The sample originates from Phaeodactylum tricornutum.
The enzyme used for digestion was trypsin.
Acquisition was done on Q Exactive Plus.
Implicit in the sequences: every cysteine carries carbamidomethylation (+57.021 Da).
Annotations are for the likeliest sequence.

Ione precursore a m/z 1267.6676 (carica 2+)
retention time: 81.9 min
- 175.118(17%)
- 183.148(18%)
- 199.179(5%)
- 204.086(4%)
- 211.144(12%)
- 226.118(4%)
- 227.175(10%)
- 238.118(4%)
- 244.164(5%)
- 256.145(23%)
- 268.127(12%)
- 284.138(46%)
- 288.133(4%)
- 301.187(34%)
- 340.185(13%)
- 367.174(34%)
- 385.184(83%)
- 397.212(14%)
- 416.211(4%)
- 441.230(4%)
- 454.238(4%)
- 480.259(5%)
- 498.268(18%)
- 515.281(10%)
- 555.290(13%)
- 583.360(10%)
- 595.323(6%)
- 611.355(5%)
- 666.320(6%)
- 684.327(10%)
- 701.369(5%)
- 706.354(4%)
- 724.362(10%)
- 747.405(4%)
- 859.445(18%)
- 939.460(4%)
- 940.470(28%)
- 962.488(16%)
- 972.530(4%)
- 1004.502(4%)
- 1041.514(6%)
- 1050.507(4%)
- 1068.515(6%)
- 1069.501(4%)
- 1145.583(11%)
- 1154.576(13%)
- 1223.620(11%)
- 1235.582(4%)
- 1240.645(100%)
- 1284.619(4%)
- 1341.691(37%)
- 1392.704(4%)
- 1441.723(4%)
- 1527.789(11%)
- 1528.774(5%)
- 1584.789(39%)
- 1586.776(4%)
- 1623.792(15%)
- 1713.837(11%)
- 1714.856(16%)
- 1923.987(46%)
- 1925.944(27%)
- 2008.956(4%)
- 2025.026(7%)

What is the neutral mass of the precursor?
By the relation M = (m/z − 1.00728) × 2, M is 2533.321 Da.

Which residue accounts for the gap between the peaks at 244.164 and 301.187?
The gap amounts to 57.023; the matching residue is glycine (G) at residue mass 57.021.

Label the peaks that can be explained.
183.148 int(LP-CO), 199.179 a2, 211.144 int(LP), 227.175 b2, 244.164 y2, 256.145 int(PW-CO), 284.138 int(PW), 288.133 int(WT), 301.187 y3, 340.185 int(PIE), 367.174 int(PWT-H2O), 385.184 int(PWT), 416.211 y4, 441.230 int(TPIE), 498.268 int(LPWT), 515.281 y5, 583.360 a5, 595.323 int(PWTPI), 611.355 b5, 684.327 int(PIEGWT), 724.362 int(PWTPIE), 859.445 y9, 962.488 y19^2, 972.530 y10, 1004.502 y20-NH3^2, 1145.583 y22-H2O^2, 1154.576 y22^2, 1223.620 y13-NH3, 1240.645 y13, 1341.691 y14, 1584.789 y16, 1713.837 y17, 1923.987 y19, 2025.026 y20

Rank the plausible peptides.
LLPWTPIEGWTPGNLGTSVVDGPK - secure, 99%

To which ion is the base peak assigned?
m/z 1240.645 = y13; the last 13 residues (PGNLGTSVVDGPK), charge 1+.

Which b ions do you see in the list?
b2 and b5.

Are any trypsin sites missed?
The peptide contains none.